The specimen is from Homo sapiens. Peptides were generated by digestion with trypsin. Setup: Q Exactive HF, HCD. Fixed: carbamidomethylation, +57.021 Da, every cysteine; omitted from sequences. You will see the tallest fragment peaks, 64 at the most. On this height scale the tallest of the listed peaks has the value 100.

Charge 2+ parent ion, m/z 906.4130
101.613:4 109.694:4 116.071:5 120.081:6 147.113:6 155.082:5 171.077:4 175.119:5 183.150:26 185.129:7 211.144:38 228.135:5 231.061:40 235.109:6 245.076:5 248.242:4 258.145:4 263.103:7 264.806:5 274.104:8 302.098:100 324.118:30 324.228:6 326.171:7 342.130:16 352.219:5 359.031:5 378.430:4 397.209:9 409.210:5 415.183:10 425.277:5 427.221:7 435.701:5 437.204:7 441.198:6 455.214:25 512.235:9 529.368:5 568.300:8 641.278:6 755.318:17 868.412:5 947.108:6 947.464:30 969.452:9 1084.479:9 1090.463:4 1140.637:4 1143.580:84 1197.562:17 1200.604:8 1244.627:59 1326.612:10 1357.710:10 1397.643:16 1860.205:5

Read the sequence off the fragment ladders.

Converting the precursor at m/z 906.4130 (2+) to neutral mass gives 1810.811 Da.

The y ions, taken from the C-terminus, build up from water plus a proton (19.018):
y1 147.113: +128.095 = K
y3 397.209: +250.096 = a gap (could be S + Y, in either order)
y4 512.235: +115.026 = D
y5 641.278: +129.043 = E
y6 755.318: +114.040 = N
y7 868.412: +113.094 = L/I
y8 969.452: +101.040 = T
y9 1084.479: +115.027 = D
y10 1197.562: +113.083 = L/I
y11 1326.612: +129.050 = E
y12 1397.643: +71.031 = A
The gap from the last y ion to the whole peptide (MH+) is 414.18, which corresponds to a gap, left open

b ladder, starting at 1.007 for a proton, read from the N-terminus:
b2 231.061: +230.054 = a mass that would fit D + D
b3 302.098: +71.037 = A
b4 415.183: +113.085 = L/I

These singly charged ions give only part of the sequence: {230.054}ALAELDTLNED{250.096}K. Each L may be isoleucine.

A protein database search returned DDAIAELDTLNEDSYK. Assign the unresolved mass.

230.054: DD, 230.054 by calculation
250.096: SY, 250.095 by calculation
Its calculated mass is 1810.811 Da, and the precursor gives 1810.811.

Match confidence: 0.99
Peak assignments: {"147.113": "y_1", "231.061": "b_2", "274.104": "a_3", "302.098": "b_3", "397.209": "y_3", "415.183": "b_4", "512.235": "y_4", "641.278": "y_5", "755.318": "y_6", "868.412": "y_7", "969.452": "y_8", "1084.479": "y_9", "1197.562": "y_10", "1326.612": "y_11", "1397.643": "y_12"}